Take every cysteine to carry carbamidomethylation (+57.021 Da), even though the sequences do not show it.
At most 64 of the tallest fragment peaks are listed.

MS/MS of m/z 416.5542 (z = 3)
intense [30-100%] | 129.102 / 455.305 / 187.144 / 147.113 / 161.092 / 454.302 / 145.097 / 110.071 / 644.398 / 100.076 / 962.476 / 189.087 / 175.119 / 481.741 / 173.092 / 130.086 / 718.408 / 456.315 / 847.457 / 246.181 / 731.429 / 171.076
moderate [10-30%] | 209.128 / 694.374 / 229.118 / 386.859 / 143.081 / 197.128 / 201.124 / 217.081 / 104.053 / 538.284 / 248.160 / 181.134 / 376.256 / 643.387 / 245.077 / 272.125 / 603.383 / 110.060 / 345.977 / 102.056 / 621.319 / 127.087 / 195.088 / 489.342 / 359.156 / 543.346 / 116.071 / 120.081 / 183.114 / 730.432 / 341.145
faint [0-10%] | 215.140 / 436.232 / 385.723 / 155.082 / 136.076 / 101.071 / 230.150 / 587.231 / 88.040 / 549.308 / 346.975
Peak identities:
* 88.04 = D immonium
* 102.06 = E immonium
* 116.07 = y2-17(2+)
* 129.10 = y1-18
* 130.09 = y1-17
* 145.10 = a2
* 147.11 = y1
* 155.08 = b2-18
* 173.09 = b2
* 230.15 = y2-18
* 248.16 = y2
* 376.26 = y3
* 481.74 = y8(2+)
* 489.34 = y4
* 538.28 = y9(2+)
* 603.38 = y5
* 718.41 = y6
* 847.46 = y7
* 962.48 = y8
Potential peptides:
- ATLDEDNLKTK 0.99
Precursor mass error: +0.2 ppm
Backbone bonds with an ion: 9 of 10
Protein match: Heat shock 70 kDa protein cognate 4 (Hsc70-4, P11147)
Precursor neutral mass: 1246.641 Da
Order taken from the database: A1-T2

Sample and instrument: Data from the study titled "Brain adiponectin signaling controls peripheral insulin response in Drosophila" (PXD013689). Biological source: Drosophila melanogaster. The sample: material: whole larvae lysate; extract: anti-Myc immunoprecipitation. Digestion was done with trypsin. The spectra were recorded on Q Exactive.